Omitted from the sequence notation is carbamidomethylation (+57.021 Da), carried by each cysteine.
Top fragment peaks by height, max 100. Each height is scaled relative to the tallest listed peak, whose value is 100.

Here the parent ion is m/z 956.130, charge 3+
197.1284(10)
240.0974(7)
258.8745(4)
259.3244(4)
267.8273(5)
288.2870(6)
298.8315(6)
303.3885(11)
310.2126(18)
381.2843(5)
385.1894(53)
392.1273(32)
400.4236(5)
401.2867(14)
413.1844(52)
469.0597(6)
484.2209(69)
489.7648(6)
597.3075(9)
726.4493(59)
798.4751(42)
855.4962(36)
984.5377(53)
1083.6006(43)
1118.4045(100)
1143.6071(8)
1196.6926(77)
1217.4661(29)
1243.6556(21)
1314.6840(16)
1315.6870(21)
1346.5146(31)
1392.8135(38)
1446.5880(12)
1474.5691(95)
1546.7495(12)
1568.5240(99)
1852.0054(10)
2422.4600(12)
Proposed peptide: [Acetyl]-MEGNREDEDVEQPVLVEEPLDLIR (prob. 90%)
Mods: acetylation on the N-terminus; Formula: C121H196N32O46S; Calculated monoisotopic mass: 2865.3702 Da; Intensity explained: 54%; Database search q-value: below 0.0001; From protein: U6 snRNA-associated Sm-like protein LSm3 (LSM3, G4V9Z3); Order not fixed by the main ion series: M1-D9, P13-V14, P19-D21, L22-R24
Explained peaks:
  1118.4045 b9+
  1474.5691 b12+
  1196.6926 y10+
  726.4493 y6+
  984.5377 y8+
  1083.6006 y9+
  1392.8135 y12+
  855.4962 y7+
  1346.5146 b11+
  1217.4661 b10+
  310.2126 int. PVL
  401.2867 y3+
  1446.5880 a12+
  197.1284 int. PV

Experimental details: The origin of the sample is Schistosoma mansoni. The peptides result from digestion with trypsin. MS instrument: Q Exactive HF.